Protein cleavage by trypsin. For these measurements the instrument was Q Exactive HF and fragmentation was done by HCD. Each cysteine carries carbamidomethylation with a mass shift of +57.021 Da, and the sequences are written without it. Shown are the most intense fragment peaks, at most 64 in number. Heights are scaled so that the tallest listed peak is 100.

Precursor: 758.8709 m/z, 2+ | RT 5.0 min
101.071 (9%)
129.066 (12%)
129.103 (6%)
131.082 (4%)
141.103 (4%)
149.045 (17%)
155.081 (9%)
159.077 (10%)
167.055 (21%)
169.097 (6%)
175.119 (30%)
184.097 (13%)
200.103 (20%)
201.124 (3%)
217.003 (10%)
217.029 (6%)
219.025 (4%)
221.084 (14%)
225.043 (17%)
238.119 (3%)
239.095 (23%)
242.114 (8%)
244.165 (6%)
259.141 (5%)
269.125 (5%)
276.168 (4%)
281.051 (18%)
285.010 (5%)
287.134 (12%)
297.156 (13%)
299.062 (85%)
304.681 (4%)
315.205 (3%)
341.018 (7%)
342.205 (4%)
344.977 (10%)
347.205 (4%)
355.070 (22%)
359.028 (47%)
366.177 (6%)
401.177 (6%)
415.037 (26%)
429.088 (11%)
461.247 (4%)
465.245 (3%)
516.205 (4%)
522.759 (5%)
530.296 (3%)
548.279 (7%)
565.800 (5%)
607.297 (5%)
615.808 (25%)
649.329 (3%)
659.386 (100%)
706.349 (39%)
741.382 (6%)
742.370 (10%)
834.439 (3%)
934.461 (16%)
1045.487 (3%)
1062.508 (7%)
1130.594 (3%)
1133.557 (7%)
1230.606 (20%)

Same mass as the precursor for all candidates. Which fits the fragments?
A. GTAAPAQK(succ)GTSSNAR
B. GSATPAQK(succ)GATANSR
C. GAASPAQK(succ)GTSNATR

Answer: C
Number of matched b and y ions: 2 for A, 2 for B and 14 for C.

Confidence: 99%
Fragment annotation: a2 = 101.07; b2 = 129.07; y1 = 175.12; b3 = 200.10; y2-NH3 = 259.14; b4-H2O = 269.13; y2 = 276.17; b4 = 287.13; internal PAQ = 297.16; y3 = 347.21; b5-H2O = 366.18; y4 = 461.25; y9-H2O(2+) = 522.76; y5 = 548.28; y11-NH3(2+) = 607.30; y11(2+) = 615.81; y6 = 649.33; y7 = 706.35; y8 = 934.46; y9-NH3 = 1045.49; y10 = 1133.56; y11 = 1230.61